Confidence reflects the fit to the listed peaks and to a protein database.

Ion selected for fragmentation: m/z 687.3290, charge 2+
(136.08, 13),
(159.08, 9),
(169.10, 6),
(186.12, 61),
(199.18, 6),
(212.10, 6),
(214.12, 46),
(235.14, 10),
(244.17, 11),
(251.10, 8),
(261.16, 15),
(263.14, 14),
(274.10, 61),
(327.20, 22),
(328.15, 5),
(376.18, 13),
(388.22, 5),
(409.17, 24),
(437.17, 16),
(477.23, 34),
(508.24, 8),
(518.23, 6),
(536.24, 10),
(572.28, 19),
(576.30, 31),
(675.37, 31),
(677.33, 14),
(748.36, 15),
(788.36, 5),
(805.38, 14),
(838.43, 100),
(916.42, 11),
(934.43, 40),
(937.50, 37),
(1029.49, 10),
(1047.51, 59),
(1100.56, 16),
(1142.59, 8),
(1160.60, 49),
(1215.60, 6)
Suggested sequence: TGDYVYVVTDGGK
Reliability: 90%
Runners-up: n/a
Precursor mass error: -5.5 ppm | Explained intensity: 59% | Cleavages seen: 9 of 12 | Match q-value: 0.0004 | Order taken from the database: T1-G2, G11-K13
Peaks accounted for: imm(Y) = 136.08 | b2 = 159.08 | y2-H2O = 186.12 | int. YV-CO = 235.14 | y3 = 261.16 | int. YV = 263.14 | b3 = 274.10 | y4 = 376.18 | a4 = 409.17 | b4 = 437.17 | y5 = 477.23 | a5 = 508.24 | b5-H2O = 518.23 | b5 = 536.24 | y6 = 576.30 | y7 = 675.37 | y8 = 838.43 | y9 = 937.50 | y10 = 1100.56 | y11 = 1215.60

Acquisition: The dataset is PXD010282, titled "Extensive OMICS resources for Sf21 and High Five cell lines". Species listed for the study: Spodoptera frugiperda and Trichoplusia ni. Recorded for this sample: strain: High Five; material: cells; extract: tryptic peptides, high pH reversed-phase prefractionated; method: MaxQuant Andromeda peak list, HCD FTMS. Digestion: trypsin. The software merged each recognised isotope cluster into one peak at charge 1.